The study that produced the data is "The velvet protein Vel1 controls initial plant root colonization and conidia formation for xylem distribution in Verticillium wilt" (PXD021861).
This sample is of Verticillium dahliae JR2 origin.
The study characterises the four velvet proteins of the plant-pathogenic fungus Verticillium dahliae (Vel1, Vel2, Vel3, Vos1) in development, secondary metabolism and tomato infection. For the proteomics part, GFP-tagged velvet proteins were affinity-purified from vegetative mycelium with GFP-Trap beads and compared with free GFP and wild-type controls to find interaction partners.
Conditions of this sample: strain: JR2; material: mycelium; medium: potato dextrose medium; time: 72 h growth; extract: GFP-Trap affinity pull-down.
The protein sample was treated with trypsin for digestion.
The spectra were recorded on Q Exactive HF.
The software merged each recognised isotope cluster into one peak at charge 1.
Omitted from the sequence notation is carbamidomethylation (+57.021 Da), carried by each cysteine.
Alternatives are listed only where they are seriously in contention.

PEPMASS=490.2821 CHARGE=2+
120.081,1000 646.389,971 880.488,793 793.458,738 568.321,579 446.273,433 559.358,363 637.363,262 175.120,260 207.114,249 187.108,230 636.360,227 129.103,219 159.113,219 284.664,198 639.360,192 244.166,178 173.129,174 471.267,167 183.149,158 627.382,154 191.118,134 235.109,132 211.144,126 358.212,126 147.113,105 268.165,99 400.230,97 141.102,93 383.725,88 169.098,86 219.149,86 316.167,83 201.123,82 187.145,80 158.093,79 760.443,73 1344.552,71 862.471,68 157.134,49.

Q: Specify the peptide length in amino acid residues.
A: A total of 9 residues.

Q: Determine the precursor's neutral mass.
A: Result 978.550 Da; calc: (m/z − 1.00728) × 2.

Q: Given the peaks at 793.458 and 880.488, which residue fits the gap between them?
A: That is a gap of 87.030, so it matches serine (S) (residue mass 87.032).

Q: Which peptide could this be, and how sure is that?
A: VSFSLSLAR
Confidence: 99%

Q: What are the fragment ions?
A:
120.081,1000[F immonium] 646.389,971[y6] 880.488,793[y8] 793.458,738[y7] 568.321,579[?] 446.273,433[y4] 559.358,363[y5] 637.363,262[?] 175.120,260[y1] 207.114,249[int. SF-28] 187.108,230[b2] 636.360,227[?] 129.103,219[?] 159.113,219[a2] 284.664,198[?] 639.360,192[?] 244.166,178[?] 173.129,174[int. SL-28] 471.267,167[?] 183.149,158[?] 627.382,154[?] 191.118,134[?] 235.109,132[int. SF] 211.144,126[?] 358.212,126[?] 147.113,105[?] 268.165,99[?] 400.230,97[?] 141.102,93[?] 383.725,88[?] 169.098,86[b2-18] 219.149,86[?] 316.167,83[b3-18] 201.123,82[int. SL] 187.145,80[?] 158.093,79[y1-17] 760.443,73[?] 1344.552,71[?] 862.471,68[?] 157.134,49[?].